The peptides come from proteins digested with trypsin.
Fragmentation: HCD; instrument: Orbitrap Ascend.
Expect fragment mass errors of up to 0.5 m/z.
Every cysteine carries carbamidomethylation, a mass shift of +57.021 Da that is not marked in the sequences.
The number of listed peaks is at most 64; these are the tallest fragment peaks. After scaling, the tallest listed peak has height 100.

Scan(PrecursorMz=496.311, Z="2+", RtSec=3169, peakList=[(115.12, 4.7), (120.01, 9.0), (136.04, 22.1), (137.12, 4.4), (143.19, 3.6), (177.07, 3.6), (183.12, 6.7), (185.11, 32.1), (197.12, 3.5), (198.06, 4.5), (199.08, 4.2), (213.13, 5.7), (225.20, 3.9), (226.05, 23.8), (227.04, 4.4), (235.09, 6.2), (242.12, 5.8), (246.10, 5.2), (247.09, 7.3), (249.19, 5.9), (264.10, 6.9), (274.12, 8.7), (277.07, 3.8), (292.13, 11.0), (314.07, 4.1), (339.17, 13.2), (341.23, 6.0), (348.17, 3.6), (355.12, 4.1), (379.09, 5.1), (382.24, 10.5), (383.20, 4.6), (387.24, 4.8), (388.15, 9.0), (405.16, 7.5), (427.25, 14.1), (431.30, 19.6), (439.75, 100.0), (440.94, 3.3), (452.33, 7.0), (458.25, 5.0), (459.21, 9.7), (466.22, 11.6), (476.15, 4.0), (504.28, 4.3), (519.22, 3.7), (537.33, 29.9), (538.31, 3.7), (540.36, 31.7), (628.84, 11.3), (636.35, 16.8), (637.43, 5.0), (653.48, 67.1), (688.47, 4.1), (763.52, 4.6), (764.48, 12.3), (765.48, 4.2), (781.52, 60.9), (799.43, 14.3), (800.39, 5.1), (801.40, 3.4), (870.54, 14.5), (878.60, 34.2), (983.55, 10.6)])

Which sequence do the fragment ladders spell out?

The 2+ precursor ion, m/z 496.311, has neutral mass 990.607 Da.

For the y series, read from the C-terminus and start from water plus a proton (19.018):
y? 185.11: +166.09 = a stretch that the mass alone does not identify
y? 314.07: +128.96 = E
y? 427.25: +113.18 = L/I
y? 540.36: +113.11 = L/I
y? 653.48: +113.12 = L/I
y? 781.52: +128.04 = K/Q
y? 878.60: +97.08 = P
What remains between the final y ion and the whole peptide (MH+)? 113.01 = L/I

Start at 1.007 (a proton) and follow the b series from the N-terminus:
b? 339.17: +338.16 = a stretch that the mass alone does not identify
b? 452.33: +113.16 = L/I

Sequence with mass gaps: LP(K/Q)LLLE[166.09 Da]. L is written for L/I.

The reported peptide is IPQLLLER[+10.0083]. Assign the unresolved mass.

The gap of 166.09 is R[+10.0083], calculated 166.109.
Peptide mass: 990.610 Da (calculated).

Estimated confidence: confident, 99%
Ions assigned:
183.12 → a2
185.11 → y1
314.07 → y2
339.17 → b3
382.24 → y6-H2O²⁺
427.25 → y3
439.75 → y7²⁺
452.33 → b4
540.36 → y4
636.35 → y5-NH3
637.43 → y5-NH3+i
653.48 → y5
763.52 → y6-H2O
764.48 → y6-NH3
765.48 → y6-NH3+i
781.52 → y6
878.60 → y7